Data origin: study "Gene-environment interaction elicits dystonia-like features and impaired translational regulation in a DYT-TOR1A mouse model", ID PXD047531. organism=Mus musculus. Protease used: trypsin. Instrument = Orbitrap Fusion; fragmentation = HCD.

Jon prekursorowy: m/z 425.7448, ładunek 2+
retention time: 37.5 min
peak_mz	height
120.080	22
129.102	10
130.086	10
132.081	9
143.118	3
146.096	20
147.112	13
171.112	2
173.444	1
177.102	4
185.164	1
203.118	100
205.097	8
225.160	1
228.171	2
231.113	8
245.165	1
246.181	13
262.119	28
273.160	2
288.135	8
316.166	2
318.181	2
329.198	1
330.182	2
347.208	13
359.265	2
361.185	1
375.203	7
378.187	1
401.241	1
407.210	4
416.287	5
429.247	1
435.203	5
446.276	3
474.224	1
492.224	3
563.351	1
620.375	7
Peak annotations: 203.118 (a2); 262.119 (int GFG); 120.080 (imm F); 147.112 (y1); 246.181 (y2); 130.086 (y1-17); 129.102 (y1-18); 205.097 (int FG); 231.113 (b2); 288.135 (b3); 620.375 (y6); 375.203 (int GFGL); 435.203 (b4); 416.287 (y4); 177.102 (int FG-28); 407.210 (a4); 143.118 (int GL-28); 492.224 (b5); 318.181 (int FGL); 228.171 (y2-18); 171.112 (int GL); 359.265 (y3); 563.351 (y5)
Call: [Delta:H(2)C(2)]-GFGFGLVK (90%)
Modified residues: an acetaldehyde adduct on the N-terminus
Monoisotopic mass: 849.4749 Da
Precursor error: +0.2 ppm
Explained intensity: 81%
Cleavages seen: 6 of 7
Precursor neutral mass: 849.475 Da